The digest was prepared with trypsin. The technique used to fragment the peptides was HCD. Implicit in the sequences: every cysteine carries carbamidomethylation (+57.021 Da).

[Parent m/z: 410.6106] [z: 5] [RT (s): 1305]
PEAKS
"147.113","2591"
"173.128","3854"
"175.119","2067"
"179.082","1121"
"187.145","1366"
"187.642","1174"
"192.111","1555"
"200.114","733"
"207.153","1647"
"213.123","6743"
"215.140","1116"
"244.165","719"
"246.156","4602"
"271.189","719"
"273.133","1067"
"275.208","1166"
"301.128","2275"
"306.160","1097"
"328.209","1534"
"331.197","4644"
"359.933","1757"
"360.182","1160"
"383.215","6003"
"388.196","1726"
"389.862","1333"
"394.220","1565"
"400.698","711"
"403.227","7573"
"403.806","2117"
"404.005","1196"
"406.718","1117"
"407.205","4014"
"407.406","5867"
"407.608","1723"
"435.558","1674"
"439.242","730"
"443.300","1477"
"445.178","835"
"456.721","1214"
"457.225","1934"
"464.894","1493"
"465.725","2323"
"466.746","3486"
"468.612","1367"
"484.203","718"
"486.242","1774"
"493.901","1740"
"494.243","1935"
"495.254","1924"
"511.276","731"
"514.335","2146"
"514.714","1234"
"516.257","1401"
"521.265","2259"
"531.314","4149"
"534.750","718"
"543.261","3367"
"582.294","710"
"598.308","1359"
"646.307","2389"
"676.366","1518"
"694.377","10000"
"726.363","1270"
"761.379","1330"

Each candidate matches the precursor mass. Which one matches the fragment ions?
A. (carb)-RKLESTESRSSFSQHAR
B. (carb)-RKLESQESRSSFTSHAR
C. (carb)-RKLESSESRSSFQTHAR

The answer is A. Matched b and y ion counts: 14 for A, 8 for B and 8 for C.

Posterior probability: 0.99
Annotation:
175.12  y(1)
192.11  y(3)++
200.11  b(1)
246.16  y(2)
328.21  b(2)
383.22  y(3)
388.20  y(10)+++
407.21  parent-NH3^5
407.41  parent-NH3^5 iso1
407.61  parent-NH3^5 iso2
435.56  b(11)+++
464.89  y(12)+++
493.90  y(13)+++
494.24  y(4)-NH3
511.28  y(4)
598.31  y(5)
646.31  y(11)++
726.36  b(12)++